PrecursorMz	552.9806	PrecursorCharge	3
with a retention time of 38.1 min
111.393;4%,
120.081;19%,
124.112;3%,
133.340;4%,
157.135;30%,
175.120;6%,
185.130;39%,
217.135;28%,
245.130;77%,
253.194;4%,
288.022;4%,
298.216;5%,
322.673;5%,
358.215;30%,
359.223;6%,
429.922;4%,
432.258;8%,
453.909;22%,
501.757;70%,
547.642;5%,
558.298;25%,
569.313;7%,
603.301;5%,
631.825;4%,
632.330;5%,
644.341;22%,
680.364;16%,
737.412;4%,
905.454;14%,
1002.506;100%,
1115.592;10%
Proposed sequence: ALIPFLPGGFPDKER
How sure: near certain
Mods: none | Molecular formula: C79H121N19O20 | Theoretical neutral mass: 1655.9035 Da | Precursor mass error: +9.9 ppm | Matched intensity: 91% | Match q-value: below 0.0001 | Protein match: Tryptophan synthase alpha chain (trpA, A0A4P6HPG4) | Protein positions: 20-34 | Neutral mass: 1655.920 Da | Order not shown by the fragments: A1-L2, P4-F5, G8-F10, P11-D12, K13-E14
Peak annotations: 1002.506 [y9], 245.130 [int. PF], 501.757 [y9^2], 185.130 [b2], 157.135 [a2], 358.215 [int. IPF], 217.135 [int. PF-28], 558.298 [y10^2], 644.341 [y5], 453.909 [y12^3], 120.081 [Imm-F], 680.364 [y12^2], 905.454 [y8], 1115.592 [y10], 432.258 [y3], 569.313 [int. PFLPGG], 175.120 [y1], 322.673 [y5^2], 298.216 [b3]

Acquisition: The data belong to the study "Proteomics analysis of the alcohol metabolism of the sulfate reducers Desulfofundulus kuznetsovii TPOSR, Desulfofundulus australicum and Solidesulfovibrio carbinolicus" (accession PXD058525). Recorded for this sample: material: cells; genotype: wild type; treatment: electron donor: methanol; dose: 20 mM; medium: sulfate basal medium with cobalt and vitamin B12; time: mid-exponential phase. Digest: trypsin. Instrument = Orbitrap Exploris 480; fragmentation = HCD.